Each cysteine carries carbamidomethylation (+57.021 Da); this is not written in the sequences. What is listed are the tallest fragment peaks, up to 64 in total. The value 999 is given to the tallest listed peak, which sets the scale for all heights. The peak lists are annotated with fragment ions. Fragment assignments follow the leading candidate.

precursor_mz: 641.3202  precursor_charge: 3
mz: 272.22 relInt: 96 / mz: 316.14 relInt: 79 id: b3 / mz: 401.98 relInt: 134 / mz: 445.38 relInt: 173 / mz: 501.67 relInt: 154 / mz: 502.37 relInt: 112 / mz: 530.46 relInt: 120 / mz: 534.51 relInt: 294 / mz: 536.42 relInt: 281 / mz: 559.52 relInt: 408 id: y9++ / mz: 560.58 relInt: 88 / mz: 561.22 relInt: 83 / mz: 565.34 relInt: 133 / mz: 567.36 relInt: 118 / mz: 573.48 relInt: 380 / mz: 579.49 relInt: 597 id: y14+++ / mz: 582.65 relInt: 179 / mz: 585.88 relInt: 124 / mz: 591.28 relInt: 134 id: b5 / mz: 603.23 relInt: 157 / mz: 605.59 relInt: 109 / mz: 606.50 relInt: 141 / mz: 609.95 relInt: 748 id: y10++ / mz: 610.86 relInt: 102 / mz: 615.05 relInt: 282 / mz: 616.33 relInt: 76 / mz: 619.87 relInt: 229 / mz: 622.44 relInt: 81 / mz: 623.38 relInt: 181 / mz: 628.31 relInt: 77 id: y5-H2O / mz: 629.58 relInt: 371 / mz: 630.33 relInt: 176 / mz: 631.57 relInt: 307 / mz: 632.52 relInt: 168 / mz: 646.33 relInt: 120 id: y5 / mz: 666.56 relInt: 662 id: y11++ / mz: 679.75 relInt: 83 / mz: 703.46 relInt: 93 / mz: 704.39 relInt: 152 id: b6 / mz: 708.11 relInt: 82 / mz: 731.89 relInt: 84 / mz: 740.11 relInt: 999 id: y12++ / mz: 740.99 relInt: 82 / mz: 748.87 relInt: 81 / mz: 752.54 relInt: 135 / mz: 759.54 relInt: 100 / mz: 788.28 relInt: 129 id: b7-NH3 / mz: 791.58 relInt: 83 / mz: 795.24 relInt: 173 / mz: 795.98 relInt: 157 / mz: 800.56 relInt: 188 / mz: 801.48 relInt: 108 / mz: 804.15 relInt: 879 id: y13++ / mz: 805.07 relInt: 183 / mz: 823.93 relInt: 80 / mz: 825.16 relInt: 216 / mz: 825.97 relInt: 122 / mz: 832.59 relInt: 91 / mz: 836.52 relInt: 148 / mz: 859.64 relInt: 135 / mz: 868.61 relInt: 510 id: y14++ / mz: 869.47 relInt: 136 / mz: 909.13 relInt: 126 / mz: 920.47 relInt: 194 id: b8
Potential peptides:
1. DAEQM[Oxidation]LTDLSRPINFR: 99%
Monoisotopic mass: 1920.9364 Da
Mass error: +1.3 ppm
Intensity explained: 43%
Backbone bonds with an ion: 8 of 15
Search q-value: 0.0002
Measured neutral mass: 1920.939 Da
Stretches of unproven order: D1-A2, L9-R11, P12-R16

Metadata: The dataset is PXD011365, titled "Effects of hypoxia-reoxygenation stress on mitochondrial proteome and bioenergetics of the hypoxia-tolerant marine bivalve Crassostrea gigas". The sample analysed here came from Magallana gigas. Sample conditions: material: gill mitochondria; extract: phosphoprotein-enriched mitochondrial proteins. The proteins had been digested by trypsin. Fragment masses are of low resolution, good to about 0.5 m/z.